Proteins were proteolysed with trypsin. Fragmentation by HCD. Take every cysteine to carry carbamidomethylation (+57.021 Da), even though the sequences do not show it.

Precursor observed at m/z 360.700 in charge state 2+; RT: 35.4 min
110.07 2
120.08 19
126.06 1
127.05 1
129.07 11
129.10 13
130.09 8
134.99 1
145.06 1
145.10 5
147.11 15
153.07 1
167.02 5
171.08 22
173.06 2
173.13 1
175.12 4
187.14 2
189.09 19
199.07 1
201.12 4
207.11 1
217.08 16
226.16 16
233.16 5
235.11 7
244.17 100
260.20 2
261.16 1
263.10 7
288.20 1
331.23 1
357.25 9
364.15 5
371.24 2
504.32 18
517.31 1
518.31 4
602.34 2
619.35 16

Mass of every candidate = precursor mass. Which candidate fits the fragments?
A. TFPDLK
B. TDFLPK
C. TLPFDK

The answer is B. Matching b and y ions: 3 for A, 7 for B and 2 for C.

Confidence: very strong
What each peak is:
ion	m/z
y2	244.17
a2	189.09
immonium F	120.08
y4	504.32
b2	217.08
y5	619.35
y2-18	226.16
y1	147.11
y1-18	129.10
y3	357.25
y1-17	130.09
DF internal	263.10
DF-28 internal	235.11
b3	364.15
FL-28 internal	233.16
FL internal	261.16
b2-18	199.07